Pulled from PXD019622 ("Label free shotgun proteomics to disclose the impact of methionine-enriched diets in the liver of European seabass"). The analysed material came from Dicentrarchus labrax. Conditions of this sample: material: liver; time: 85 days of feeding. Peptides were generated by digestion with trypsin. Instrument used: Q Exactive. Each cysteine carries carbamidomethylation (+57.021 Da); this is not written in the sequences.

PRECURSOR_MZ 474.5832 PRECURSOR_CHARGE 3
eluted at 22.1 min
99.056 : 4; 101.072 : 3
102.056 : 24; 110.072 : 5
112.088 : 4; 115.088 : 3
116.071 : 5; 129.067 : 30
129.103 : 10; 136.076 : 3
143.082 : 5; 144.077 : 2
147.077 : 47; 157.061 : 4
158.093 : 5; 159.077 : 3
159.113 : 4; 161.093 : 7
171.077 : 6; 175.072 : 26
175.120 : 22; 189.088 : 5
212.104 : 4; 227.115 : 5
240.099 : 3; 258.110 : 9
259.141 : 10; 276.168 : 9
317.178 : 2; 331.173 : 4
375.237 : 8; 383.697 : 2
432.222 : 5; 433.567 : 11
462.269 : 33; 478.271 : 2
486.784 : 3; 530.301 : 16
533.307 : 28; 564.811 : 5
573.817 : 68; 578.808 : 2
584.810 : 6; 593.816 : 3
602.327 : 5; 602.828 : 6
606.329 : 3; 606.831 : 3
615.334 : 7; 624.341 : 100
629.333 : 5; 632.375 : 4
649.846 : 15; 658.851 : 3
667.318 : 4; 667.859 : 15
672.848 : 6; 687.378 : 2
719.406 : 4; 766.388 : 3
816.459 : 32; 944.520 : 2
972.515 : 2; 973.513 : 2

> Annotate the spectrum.
y1 175.120
y2 276.168
y3 375.237
y4 462.269
y5 533.307
y6 632.375
y7 719.406
y8 816.459
y9^2 486.784
y10^2 530.301
y11^2 573.817
y12^2 624.341
y13^2 667.859
b2 175.072
y1-NH3 158.093
y2-NH3 259.141
y9-NH3^2 478.271
y11-H2O^2 564.811
y13-H2O^2 658.851
b2-H2O 157.061
b3-H2O 258.110
a2 147.077
int(AS) 159.077
int(ST-CO) 161.093
int(ST-H2O) 171.077
int(ST) 189.088
int(SSR) 331.173
int(TSSR) 432.222
imm. R-NH3 112.088

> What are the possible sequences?
SSTSSRPSVASVTR
Estimated confidence: 0.99

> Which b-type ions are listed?
b2.

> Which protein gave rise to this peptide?
Keratin 18a, tandem duplicate 1 (LOC127377292, A0A8P4KAR8), residues 13 to 26.

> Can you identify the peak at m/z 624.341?
That peak, m/z 624.341, is y12^2: the last 12 residues (TSSRPSVASVTR), charge 2+.